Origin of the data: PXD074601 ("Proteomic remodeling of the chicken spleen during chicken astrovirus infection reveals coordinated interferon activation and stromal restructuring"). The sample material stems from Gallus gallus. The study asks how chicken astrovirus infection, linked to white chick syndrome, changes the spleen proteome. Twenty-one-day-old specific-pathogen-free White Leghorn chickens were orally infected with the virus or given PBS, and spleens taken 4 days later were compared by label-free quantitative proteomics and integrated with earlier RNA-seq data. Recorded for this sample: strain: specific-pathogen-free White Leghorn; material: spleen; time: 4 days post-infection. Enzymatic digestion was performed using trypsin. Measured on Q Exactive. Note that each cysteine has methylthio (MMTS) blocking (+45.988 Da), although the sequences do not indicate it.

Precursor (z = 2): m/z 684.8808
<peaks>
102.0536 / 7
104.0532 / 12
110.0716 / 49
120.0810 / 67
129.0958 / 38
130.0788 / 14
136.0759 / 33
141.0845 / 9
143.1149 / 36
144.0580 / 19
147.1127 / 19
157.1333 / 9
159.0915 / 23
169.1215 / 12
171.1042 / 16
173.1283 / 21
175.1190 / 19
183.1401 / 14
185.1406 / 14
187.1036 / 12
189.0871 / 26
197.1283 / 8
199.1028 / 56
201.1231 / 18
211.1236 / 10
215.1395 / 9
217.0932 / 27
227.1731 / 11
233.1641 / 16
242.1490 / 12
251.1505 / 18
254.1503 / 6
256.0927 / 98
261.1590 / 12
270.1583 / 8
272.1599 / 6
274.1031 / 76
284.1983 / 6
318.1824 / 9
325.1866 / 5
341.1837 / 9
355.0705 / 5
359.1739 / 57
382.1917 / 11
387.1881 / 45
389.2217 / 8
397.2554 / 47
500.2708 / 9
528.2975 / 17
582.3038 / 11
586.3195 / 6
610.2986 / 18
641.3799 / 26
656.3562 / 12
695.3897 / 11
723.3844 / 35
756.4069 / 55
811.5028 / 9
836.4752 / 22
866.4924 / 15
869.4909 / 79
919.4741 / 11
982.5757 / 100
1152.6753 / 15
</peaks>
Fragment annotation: 147.11 y_1+ | 397.26 y_3+ | 528.30 y_4+ | 641.38 y_5+ | 756.41 y_6+ | 869.49 y_7+ | 982.58 y_8+ | 1152.68 y_10+ | 274.10 b_3+ | 387.19 b_4+ | 500.27 b_5+ | 256.09 b_3-H2O+ | 189.09 a_2+ | 227.17 int(II) | 251.15 int(HL) | 254.15 int(TGI-H2O) | 272.16 int(TGI) | 284.20 int(GII) | 382.19 int(LMH) | 104.05 M immonium | 110.07 H immonium
Peptide: DTGIILDLMHLK
Confidence in the match: 99%
Error: -0.9 ppm
Explained intensity: 48%
Bond coverage: 9 of 11
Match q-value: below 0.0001
Protein match: X-ray repair cross-complementing protein 5 (XRCC6, O93257)
Protein positions: 217-228
Organism: Gallus gallus
Precursor neutral mass: 1367.747 Da
Residues whose order the peaks leave open: D1-T2, H10-L11